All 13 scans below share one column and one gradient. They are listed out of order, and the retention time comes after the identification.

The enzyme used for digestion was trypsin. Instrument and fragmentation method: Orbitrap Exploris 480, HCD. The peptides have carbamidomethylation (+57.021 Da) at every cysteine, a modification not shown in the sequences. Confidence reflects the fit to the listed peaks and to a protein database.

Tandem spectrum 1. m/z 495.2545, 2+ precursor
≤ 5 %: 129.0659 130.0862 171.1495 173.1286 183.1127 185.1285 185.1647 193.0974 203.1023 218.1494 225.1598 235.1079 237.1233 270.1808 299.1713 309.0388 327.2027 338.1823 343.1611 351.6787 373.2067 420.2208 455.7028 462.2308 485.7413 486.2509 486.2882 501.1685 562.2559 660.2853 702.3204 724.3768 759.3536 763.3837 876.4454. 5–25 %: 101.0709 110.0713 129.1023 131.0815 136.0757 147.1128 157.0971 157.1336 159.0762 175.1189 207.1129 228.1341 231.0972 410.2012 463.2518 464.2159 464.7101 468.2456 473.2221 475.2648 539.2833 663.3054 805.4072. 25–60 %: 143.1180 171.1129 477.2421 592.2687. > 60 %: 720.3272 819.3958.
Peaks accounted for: 175.1189 (y1), 420.2208 (y4), 477.2421 (y5), 592.2687 (y6), 663.3054 (y7), 720.3272 (y8), 819.3958 (y9), 410.2012 (y9^2), 171.1129 (b2), 270.1808 (b3), 327.2027 (b4), 702.3204 (y8-H2O), 143.1180 (a2), 486.2509 (parent-H2O^2), 101.0709 (internal GA-CO), 129.0659 (internal GA), 129.1023 (internal VG-CO), 131.0815 (internal SA-CO), 157.0971 (internal VG), 159.0762 (internal SA), 228.1341 (internal VGA), 343.1611 (internal VGAD)
Proposed sequence: AVVGADGSASR (99%)
Retention time: 9.0 min

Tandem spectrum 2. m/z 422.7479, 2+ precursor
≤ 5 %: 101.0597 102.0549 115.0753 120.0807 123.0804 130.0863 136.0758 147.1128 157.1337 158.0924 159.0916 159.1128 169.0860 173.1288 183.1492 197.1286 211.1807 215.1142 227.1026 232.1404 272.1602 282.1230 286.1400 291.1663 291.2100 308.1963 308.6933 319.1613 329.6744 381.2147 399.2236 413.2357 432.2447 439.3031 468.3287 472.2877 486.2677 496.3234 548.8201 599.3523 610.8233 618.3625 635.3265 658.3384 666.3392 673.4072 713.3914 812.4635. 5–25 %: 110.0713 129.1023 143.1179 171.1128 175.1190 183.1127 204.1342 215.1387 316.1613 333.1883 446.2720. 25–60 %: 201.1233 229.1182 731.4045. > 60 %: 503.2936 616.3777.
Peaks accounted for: 175.1190 (y1), 232.1404 (y2), 333.1883 (y3), 446.2720 (y4), 503.2936 (y5), 616.3777 (y6), 308.6933 (y6^2), 731.4045 (y7), 229.1182 (b2), 399.2236 (b4), 158.0924 (y1-NH3), 215.1142 (y2-NH3), 316.1613 (y3-NH3), 486.2677 (y5-NH3), 599.3523 (y6-NH3), 713.3914 (y7-H2O), 381.2147 (b4-H2O), 201.1233 (a2), 143.1179 (internal IG-CO), 171.1128 (internal IG), 197.1286 (internal IT-H2O), 215.1387 (internal IT), 272.1602 (internal GIT), 286.1400 (internal DIG)
Proposed sequence: LDIGITGR (99%)
Retention time: 31.5 min

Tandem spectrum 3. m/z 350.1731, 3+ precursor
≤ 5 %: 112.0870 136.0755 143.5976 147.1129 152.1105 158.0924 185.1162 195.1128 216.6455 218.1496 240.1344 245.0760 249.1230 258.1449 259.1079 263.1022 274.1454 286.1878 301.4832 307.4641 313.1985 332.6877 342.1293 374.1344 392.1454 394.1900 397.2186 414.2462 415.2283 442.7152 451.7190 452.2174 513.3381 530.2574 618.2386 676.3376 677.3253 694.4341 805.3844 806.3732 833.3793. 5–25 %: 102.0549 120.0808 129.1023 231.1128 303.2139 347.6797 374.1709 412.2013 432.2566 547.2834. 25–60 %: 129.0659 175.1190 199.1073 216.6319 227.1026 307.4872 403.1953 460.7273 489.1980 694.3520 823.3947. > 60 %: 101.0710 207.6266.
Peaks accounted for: 175.1190 (y1), 303.2139 (y2), 152.1105 (y2^2), 432.2566 (y3), 216.6319 (y3^2), 547.2834 (y4), 274.1454 (y4^2), 694.3520 (y5), 347.6797 (y5^2), 823.3947 (y6), 412.2013 (y6^2), 460.7273 (y7^2), 307.4872 (y7^3), 129.0659 (b2), 158.0924 (y1-NH3), 286.1878 (y2-NH3), 143.5976 (y2-NH3^2), 414.2462 (y3-H2O), 415.2283 (y3-NH3), 207.6266 (y3-H2O^2), 530.2574 (y4-NH3), 676.3376 (y5-H2O), 677.3253 (y5-NH3), 805.3844 (y6-H2O), 806.3732 (y6-NH3), 403.1953 (y6-H2O^2), 451.7190 (y7-H2O^2), 452.2174 (y7-NH3^2), 101.0710 (a2), 199.1073 (internal PE-CO), 227.1026 (internal PE), 240.1344 (internal EK-H2O), 245.0760 (internal DE), 258.1449 (internal EK), 263.1022 (internal FD), 374.1344 (internal EFD-H2O), 374.1709 (internal PEF), 392.1454 (internal EFD), 489.1980 (internal PEFD), 618.2386 (internal PEFDE), 102.0549 (imm(E)), 112.0870 (imm(R-NH3)), 120.0808 (imm(F))
Proposed sequence: GAPEFDEKR (99%)
Retention time: 13.9 min

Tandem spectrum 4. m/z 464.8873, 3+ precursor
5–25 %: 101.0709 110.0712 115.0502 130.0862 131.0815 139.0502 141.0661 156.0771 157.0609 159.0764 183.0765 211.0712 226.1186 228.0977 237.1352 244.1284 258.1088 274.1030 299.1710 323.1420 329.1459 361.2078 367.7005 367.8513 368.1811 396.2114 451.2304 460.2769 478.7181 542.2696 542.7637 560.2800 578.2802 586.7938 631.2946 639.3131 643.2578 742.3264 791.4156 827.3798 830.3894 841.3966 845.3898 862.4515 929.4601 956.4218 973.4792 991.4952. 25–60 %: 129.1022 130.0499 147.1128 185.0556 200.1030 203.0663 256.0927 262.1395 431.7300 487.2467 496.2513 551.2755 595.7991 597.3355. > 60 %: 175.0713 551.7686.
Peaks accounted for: 147.1128 (y1), 262.1395 (y2), 361.2078 (y3), 460.2769 (y4), 597.3355 (y5), 299.1710 (y5^2), 367.7005 (y6^2), 791.4156 (y7), 396.2114 (y7^2), 862.4515 (y8), 431.7300 (y8^2), 991.4952 (y9), 496.2513 (y9^2), 560.2800 (y10^2), 595.7991 (y11^2), 639.3131 (y12^2), 203.0663 (b2), 274.1030 (b3), 129.1022 (y1-H2O), 130.0862 (y1-NH3), 244.1284 (y2-H2O), 973.4792 (y9-H2O), 487.2467 (y9-H2O^2), 551.2755 (y10-H2O^2), 551.7686 (y10-NH3^2), 586.7938 (y11-H2O^2), 185.0556 (b2-H2O), 256.0927 (b3-H2O), 175.0713 (a2), 131.0815 (internal SA-CO), 141.0661 (internal SA-H2O), 159.0764 (internal SA), 200.1030 (internal AQ), 237.1352 (internal HV), 258.1088 (internal QE), 329.1459 (internal AQE), 451.2304 (internal HVVD), 101.0709 (imm(Q)), 110.0712 (imm(H))
Proposed sequence: DSAQEAGHHVVDK (99%)
Retention time: 8.1 min

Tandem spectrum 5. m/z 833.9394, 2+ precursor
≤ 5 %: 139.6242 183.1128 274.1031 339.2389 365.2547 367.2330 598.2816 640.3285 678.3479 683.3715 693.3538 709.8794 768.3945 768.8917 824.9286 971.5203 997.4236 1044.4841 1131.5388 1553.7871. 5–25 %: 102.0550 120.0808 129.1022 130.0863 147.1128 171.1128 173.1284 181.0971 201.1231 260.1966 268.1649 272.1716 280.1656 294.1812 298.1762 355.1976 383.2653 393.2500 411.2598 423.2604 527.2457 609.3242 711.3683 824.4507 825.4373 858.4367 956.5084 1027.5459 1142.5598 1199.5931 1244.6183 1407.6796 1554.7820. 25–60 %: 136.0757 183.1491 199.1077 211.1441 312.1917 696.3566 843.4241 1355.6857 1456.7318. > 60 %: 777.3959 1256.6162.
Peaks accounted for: 147.1128 (y1), 260.1966 (y2), 423.2604 (y3), 609.3242 (y5), 696.3566 (y6), 843.4241 (y7), 956.5084 (y8), 1027.5459 (y9), 1199.5931 (y11), 1256.6162 (y12), 1355.6857 (y13), 678.3479 (y13^2), 1456.7318 (y14), 1553.7871 (y15), 777.3959 (y15^2), 211.1441 (b2), 312.1917 (b3), 411.2598 (b4), 640.3285 (b7), 711.3683 (b8), 824.4507 (b9), 971.5203 (b10), 1244.6183 (b13), 1407.6796 (b14), 129.1022 (y1-H2O), 130.0863 (y1-NH3), 768.3945 (y15-H2O^2), 294.1812 (b3-H2O), 393.2500 (b4-H2O), 693.3538 (b8-H2O), 183.1491 (a2), 383.2653 (a4), 683.3715 (a8), 824.9286 (parent-H2O^2), 171.1128 (internal PT-CO), 173.1284 (internal TV-CO), 181.0971 (internal PT-H2O), 183.1128 (internal TV-H2O), 199.1077 (internal PT), 201.1231 (internal TV), 274.1031 (internal SGE), 280.1656 (internal PTV-H2O), 298.1762 (internal PTV), 355.1976 (internal PTVG), 527.2457 (internal PTVGGD), 102.0550 (imm(E)), 120.0808 (imm(F)), 136.0757 (imm(Y)), 768.8917 (y15-H2O^2+i), 825.4373 (parent-H2O^2+i), 1554.7820 (y15+i)
Proposed sequence: IPTVGGDALFSGEYIK (99%)
Retention time: 45.7 min

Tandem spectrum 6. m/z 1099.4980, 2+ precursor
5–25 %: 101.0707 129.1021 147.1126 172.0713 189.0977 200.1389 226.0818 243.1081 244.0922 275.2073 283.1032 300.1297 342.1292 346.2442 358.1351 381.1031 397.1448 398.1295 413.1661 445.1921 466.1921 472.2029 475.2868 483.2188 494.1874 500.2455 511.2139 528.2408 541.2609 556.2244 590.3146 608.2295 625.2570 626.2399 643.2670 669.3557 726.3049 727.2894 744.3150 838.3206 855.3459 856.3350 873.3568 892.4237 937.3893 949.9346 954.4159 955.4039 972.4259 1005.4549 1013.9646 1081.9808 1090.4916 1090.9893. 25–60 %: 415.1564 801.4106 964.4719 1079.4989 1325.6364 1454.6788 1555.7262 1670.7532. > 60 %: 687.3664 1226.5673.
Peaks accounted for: 147.1126 (y1), 275.2073 (y2), 346.2442 (y3), 475.2868 (y4), 590.3146 (y5), 687.3664 (y6), 801.4106 (y7), 964.4719 (y8), 1079.4989 (y9), 1226.5673 (y10), 1325.6364 (y11), 1454.6788 (y12), 1555.7262 (y13), 1670.7532 (y14), 892.4237 (y15^2), 949.9346 (y16^2), 1013.9646 (y17^2), 172.0713 (b2), 300.1297 (b3), 415.1564 (b4), 528.2408 (b5), 643.2670 (b6), 744.3150 (b7), 873.3568 (b8), 972.4259 (b9), 129.1021 (y1-H2O), 669.3557 (y6-H2O), 1005.4549 (y17-NH3^2), 283.1032 (b3-NH3), 397.1448 (b4-H2O), 398.1295 (b4-NH3), 511.2139 (b5-NH3), 625.2570 (b6-H2O), 626.2399 (b6-NH3), 726.3049 (b7-H2O), 727.2894 (b7-NH3), 855.3459 (b8-H2O), 856.3350 (b8-NH3), 954.4159 (b9-H2O), 955.4039 (b9-NH3), 500.2455 (a5), 1090.4916 (parent-H2O^2), 1090.9893 (parent-NH3^2), 200.1389 (internal AK), 243.1081 (internal NQ), 244.0922 (internal QD), 342.1292 (internal PDE), 358.1351 (internal NQD), 413.1661 (internal PDEA), 445.1921 (internal DLDT), 472.2029 (internal QDLD), 541.2609 (internal PDEAK), 101.0707 (imm(Q))
Proposed sequence: GNQDLDTEVFDYNPDEAKK (99%)
Retention time: 39.3 min

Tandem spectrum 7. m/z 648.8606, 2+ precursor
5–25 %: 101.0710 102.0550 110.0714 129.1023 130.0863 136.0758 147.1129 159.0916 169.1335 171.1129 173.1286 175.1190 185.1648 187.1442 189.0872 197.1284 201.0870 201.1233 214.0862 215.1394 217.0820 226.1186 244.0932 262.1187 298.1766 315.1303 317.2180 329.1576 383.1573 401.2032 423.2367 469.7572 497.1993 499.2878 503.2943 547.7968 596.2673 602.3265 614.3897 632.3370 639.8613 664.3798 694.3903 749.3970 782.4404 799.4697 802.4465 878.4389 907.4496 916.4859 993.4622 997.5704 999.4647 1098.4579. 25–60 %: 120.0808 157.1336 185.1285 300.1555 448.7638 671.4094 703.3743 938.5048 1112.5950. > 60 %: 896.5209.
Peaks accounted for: 147.1129 (y1), 317.2180 (y3), 614.3897 (y6), 671.4094 (y7), 799.4697 (y8), 896.5209 (y9), 448.7638 (y9^2), 997.5704 (y10), 499.2878 (y10^2), 1112.5950 (y11), 185.1285 (b2), 300.1555 (b3), 401.2032 (b4), 129.1023 (y1-H2O), 130.0863 (y1-NH3), 782.4404 (y8-NH3), 547.7968 (y11-H2O^2), 157.1336 (a2), 639.8613 (parent-H2O^2), 171.1129 (internal LG), 173.1286 (internal SL-CO), 189.0872 (internal DT-CO), 201.1233 (internal SL), 217.0820 (internal DT), 226.1186 (internal PQ), 298.1766 (internal PSL), 101.0710 (imm(Q))
Proposed sequence: ALDTPQGPSLGLK (99%)
Looks chimeric with: SAFDEFSTPAAR, charge 2, m/z 649.81; its peaks: 175.1190 (y1), 602.3265 (y6), 749.3970 (y7), 878.4389 (y8), 993.4622 (y9)
Retention time: 36.0 min

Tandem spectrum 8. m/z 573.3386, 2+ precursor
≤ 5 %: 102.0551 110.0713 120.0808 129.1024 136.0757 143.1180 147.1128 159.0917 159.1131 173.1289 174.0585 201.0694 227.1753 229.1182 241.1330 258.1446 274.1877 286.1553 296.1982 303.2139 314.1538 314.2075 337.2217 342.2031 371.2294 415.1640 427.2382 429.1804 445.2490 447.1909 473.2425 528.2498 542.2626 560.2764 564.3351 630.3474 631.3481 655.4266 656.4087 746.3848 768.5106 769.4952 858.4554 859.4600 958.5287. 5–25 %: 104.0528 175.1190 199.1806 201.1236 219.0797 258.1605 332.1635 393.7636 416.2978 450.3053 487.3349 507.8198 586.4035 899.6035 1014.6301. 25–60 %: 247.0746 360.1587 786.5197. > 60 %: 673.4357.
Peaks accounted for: 175.1190 (y1), 303.2139 (y2), 416.2978 (y3), 487.3349 (y4), 586.4035 (y5), 673.4357 (y6), 337.2217 (y6^2), 786.5197 (y7), 393.7636 (y7^2), 899.6035 (y8), 450.3053 (y8^2), 1014.6301 (y9), 507.8198 (y9^2), 247.0746 (b2), 360.1587 (b3), 473.2425 (b4), 560.2764 (b5), 655.4266 (y6-H2O), 656.4087 (y6-NH3), 768.5106 (y7-H2O), 769.4952 (y7-NH3), 542.2626 (b5-H2O), 219.0797 (a2), 332.1635 (a3), 445.2490 (a4), 564.3351 (parent-H2O^2), 173.1289 (internal IS-CO), 199.1806 (internal II-CO), 201.1236 (internal IS), 227.1753 (internal II), 229.1182 (internal DI), 258.1446 (internal SVA), 296.1982 (internal IIS-H2O), 314.2075 (internal IIS), 342.2031 (internal DII), 371.2294 (internal ISVA), 104.0528 (imm(M))
Proposed sequence: MDIISVALKR (99%)
Retention time: 41.9 min

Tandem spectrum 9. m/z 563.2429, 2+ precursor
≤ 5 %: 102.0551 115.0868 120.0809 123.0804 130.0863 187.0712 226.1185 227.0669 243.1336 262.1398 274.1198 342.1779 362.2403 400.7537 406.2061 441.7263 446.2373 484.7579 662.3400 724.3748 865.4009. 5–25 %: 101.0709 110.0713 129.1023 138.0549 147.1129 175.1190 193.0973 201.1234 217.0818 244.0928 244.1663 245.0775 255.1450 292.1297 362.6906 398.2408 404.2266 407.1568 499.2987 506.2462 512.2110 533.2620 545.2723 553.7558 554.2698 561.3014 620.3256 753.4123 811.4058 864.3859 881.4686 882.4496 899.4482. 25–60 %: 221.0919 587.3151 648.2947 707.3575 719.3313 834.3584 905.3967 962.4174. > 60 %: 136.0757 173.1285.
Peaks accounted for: 175.1190 (y1), 404.2266 (y3), 648.2947 (y5), 719.3313 (y6), 834.3584 (y7), 905.3967 (y8), 962.4174 (y9), 221.0919 (b2), 292.1297 (b3), 407.1568 (b4), 274.1198 (b3-H2O), 193.0973 (a2), 187.0712 (internal AD), 217.0818 (internal DE-CO), 227.0669 (internal DE-H2O), 244.0928 (internal GAD), 245.0775 (internal DE), 101.0709 (imm(Q)), 102.0551 (imm(E)), 136.0757 (imm(Y))
Proposed sequence: YGADADEQTR (99%)
Retention time: 9.7 min

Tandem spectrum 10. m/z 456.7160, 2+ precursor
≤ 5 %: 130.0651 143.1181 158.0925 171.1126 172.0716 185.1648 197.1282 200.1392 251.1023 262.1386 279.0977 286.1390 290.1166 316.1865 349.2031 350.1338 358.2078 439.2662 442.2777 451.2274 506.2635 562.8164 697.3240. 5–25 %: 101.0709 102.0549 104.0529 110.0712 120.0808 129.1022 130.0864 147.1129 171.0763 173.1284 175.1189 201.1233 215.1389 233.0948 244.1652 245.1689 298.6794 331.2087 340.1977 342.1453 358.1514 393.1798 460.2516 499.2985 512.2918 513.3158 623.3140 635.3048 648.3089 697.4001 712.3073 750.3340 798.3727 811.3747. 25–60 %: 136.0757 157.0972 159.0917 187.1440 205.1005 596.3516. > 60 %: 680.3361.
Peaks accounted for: 175.1189 (y1), 331.2087 (y3), 460.2516 (y4), 623.3140 (y5), 680.3361 (y6), 811.3747 (y7), 233.0948 (b2), 290.1166 (b3), 158.0925 (y1-NH3), 205.1005 (a2), 286.1390 (internal EVG), 350.1338 (internal GYE), 102.0549 (imm(E)), 104.0529 (imm(M)), 136.0757 (imm(Y))
Proposed sequence: TMGYEVGR (99%)
Retention time: 19.5 min

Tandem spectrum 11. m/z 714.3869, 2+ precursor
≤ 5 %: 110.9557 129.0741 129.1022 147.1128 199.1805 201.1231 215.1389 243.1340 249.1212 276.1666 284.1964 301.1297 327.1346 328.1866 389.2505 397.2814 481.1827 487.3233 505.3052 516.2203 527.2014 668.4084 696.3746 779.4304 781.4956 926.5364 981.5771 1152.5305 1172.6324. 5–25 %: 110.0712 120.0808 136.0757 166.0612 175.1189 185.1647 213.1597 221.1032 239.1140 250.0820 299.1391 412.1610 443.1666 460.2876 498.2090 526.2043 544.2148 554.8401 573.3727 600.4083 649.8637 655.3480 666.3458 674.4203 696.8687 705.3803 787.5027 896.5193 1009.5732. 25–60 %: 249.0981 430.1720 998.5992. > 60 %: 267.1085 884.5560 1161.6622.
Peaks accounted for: 175.1189 (y1), 276.1666 (y2), 389.2505 (y3), 460.2876 (y4), 573.3727 (y5), 674.4203 (y6), 787.5027 (y7), 884.5560 (y8), 998.5992 (y9), 1161.6622 (y10), 649.8637 (y11^2), 267.1085 (b2), 430.1720 (b3), 544.2148 (b4), 981.5771 (y9-NH3), 249.0981 (b2-H2O), 412.1610 (b3-H2O), 526.2043 (b4-H2O), 239.1140 (a2), 516.2203 (a4), 705.3803 (parent-H2O^2), 215.1389 (internal IT), 301.1297 (internal HY), 110.0712 (imm(H)), 136.0757 (imm(Y))
Proposed sequence: EHYNPITLAITR (99%)
Retention time: 40.1 min

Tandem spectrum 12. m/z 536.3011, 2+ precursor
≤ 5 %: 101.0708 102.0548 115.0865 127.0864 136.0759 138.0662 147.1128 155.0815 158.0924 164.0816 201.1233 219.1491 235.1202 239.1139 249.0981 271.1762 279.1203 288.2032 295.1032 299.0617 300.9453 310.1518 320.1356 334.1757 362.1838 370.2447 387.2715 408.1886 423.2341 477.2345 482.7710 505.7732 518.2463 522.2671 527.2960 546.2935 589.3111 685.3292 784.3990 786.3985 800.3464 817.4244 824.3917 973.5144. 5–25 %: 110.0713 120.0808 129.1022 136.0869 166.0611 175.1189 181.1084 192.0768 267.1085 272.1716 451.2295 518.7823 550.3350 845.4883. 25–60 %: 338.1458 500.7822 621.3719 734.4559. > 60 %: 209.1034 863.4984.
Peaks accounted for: 175.1189 (y1), 288.2032 (y2), 387.2715 (y3), 550.3350 (y4), 621.3719 (y5), 734.4559 (y6), 863.4984 (y7), 500.7822 (y8^2), 209.1034 (b2), 338.1458 (b3), 451.2295 (b4), 522.2671 (b5), 685.3292 (b6), 784.3990 (b7), 158.0924 (y1-NH3), 271.1762 (y2-NH3), 370.2447 (y3-NH3), 845.4883 (y7-H2O), 320.1356 (b3-H2O), 181.1084 (a2), 310.1518 (a3), 423.2341 (a4), 527.2960 (parent-H2O^2), 239.1139 (internal HE-CO), 249.0981 (internal HE-H2O), 267.1085 (internal HE), 334.1757 (internal AYV), 477.2345 (internal ELAY), 102.0548 (imm(E)), 110.0713 (imm(H)), 136.0759 (imm(Y))
Proposed sequence: AHELAYVLR (99%)
Retention time: 30.4 min

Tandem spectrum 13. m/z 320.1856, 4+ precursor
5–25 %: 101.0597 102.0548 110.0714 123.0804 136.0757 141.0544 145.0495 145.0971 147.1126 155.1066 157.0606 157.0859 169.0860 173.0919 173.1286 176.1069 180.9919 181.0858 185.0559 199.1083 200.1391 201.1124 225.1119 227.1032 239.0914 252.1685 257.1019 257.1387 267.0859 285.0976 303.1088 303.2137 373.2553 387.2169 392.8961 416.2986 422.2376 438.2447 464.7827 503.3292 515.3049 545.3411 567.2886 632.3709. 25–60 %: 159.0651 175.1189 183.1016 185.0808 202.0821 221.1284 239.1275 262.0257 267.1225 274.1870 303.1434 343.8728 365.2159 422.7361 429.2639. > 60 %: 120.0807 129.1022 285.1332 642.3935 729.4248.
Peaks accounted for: 175.1189 (y1), 303.2137 (y2), 503.3292 (y4), 252.1685 (y4^2), 632.3709 (y5), 729.4248 (y6), 365.2159 (y6^2), 429.2639 (y7^2), 464.7827 (y8^2), 515.3049 (y9^2), 343.8728 (y9^3), 392.8961 (y10^3), 221.1284 (a2), 102.0548 (imm(E)), 120.0807 (imm(F))
Proposed sequence: TFTAKPETVKR (99%)
Retention time: 12.7 min